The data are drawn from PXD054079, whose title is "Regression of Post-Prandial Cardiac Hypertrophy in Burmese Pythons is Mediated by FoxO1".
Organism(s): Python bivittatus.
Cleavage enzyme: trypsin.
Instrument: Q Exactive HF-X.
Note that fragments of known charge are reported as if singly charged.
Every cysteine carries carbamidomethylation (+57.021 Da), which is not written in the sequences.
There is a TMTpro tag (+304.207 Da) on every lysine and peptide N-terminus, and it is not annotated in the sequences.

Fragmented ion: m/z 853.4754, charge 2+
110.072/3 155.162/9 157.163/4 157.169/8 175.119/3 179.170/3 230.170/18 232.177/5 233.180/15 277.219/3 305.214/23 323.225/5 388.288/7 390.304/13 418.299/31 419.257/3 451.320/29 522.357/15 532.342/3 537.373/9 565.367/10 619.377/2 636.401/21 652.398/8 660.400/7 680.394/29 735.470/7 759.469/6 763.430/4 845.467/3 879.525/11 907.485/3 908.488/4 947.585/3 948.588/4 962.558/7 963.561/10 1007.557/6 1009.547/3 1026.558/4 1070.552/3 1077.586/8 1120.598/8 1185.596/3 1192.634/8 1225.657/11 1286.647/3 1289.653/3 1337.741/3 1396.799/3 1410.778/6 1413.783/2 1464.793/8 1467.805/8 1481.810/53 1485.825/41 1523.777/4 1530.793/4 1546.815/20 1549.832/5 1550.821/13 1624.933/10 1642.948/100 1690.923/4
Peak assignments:
451.320	y1 +K
522.357	y2 +A
636.401	y3 +N
735.470	y4 +V
879.525	y6 +GS
1026.558	y7 +M[+15.9949]
418.299	b1 +L
565.367	b2 +F
680.394	b3 +D
1070.552	b7
619.377	y3-NH3
962.558	y7-CH4SO
1077.586	y8-CH4SO
763.430	b4-CH4SO
907.485	b6-CH4SO
1120.598	b8-CH4SO
390.304	a1
537.373	a2
652.398	a3
305.214	cleaved tag
What it could be:
* LFDM[+15.9949]GSVNAK, confident, 99%
PTMs: oxidation on M4
Calculated mass: 1704.9366 Da
Explained intensity: 36%
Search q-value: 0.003
Residues whose order the peaks leave open: G5-S6